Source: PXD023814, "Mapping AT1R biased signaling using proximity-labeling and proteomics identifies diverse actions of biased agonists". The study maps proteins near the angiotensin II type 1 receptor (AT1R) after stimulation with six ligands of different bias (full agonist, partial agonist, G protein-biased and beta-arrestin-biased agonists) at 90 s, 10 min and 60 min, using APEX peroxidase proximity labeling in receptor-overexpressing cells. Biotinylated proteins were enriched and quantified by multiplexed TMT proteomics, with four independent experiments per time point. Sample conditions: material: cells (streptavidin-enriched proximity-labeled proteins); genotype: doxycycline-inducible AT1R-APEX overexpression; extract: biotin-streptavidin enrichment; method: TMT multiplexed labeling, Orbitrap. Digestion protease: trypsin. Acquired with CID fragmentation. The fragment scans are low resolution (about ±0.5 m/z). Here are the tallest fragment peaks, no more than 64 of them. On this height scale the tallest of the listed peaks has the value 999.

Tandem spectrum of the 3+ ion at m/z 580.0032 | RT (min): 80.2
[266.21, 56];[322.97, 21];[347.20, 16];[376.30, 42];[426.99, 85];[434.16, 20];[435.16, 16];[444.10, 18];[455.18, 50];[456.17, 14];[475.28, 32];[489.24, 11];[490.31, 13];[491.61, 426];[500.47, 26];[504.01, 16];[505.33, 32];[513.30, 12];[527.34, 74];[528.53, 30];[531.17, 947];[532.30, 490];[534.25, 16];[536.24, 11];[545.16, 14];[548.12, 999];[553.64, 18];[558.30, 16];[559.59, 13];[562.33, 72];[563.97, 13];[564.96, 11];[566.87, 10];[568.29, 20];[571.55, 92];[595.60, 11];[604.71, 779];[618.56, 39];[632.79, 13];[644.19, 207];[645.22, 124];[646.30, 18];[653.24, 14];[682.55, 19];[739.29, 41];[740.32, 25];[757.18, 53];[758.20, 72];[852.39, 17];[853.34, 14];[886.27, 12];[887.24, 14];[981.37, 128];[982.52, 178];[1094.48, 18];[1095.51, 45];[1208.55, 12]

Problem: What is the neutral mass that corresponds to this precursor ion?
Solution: Evaluating 3 × (m/z − 1.00728) gives 1736.988 Da.

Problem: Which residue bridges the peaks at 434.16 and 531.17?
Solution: Difference 97.01, in line with proline (P) (residue mass 97.05).

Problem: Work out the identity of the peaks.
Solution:
y4: 434.16
y5: 531.17
y5 2+: 266.21
y6: 644.19
y7: 757.18
y9 2+: 500.47
b3: 527.34
b5: 739.29
b6 2+: 426.99
b7: 981.37
b7 2+: 491.61
b8 2+: 548.12
b9 2+: 604.71
y9-NH3: 982.52
b3 13C: 528.53
b5 13C: 740.32

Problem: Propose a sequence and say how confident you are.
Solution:
1. (+229.16)-ALLPDLEILPSGDR (confidence 0.99)